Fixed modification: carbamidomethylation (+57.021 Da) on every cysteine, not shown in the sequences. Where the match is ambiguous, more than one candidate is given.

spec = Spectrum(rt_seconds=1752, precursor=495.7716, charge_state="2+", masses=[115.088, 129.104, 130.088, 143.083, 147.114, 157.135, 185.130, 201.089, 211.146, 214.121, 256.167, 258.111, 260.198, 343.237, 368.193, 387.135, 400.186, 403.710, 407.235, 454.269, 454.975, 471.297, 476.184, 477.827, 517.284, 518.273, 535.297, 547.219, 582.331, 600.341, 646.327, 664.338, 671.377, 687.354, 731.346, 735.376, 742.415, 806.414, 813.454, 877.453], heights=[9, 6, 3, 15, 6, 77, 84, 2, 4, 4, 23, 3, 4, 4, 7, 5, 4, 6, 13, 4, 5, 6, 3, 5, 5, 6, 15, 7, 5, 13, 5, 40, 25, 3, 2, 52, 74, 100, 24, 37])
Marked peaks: [(147.11, "y1"), (260.20, "y2"), (407.24, "y3"), (535.30, "y4"), (664.34, "y5"), (735.38, "y6"), (368.19, "y6++"), (806.41, "y7"), (403.71, "y7++"), (877.45, "y8"), (185.13, "b2"), (256.17, "b3"), (731.35, "b7"), (129.10, "y1-H2O"), (130.09, "y1-NH3"), (343.24, "y3-CH4SO"), (471.30, "y4-CH4SO"), (517.28, "y4-H2O"), (518.27, "y4-NH3"), (600.34, "y5-CH4SO"), (646.33, "y5-H2O"), (671.38, "y6-CH4SO"), (742.42, "y7-CH4SO"), (813.45, "y8-CH4SO"), (157.14, "a2"), (115.09, "internal AA-CO"), (143.08, "internal AA"), (201.09, "internal AE"), (214.12, "internal AAA"), (258.11, "internal EQ"), (400.19, "internal AAEQ"), (476.18, "internal AEQM[+15.9949]")]
Best match: LAAAEQM[+15.9949]LK - 99%
Chemical formula: C42H75N11O14S
Calculated monoisotopic mass: 989.5216 Da
Mass error: +7.1 ppm
Share of listed intensity explained: 95%
Backbone bonds with an ion: 8 of 8

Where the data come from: Sample organism: Homo sapiens. Ions fragmented via HCD.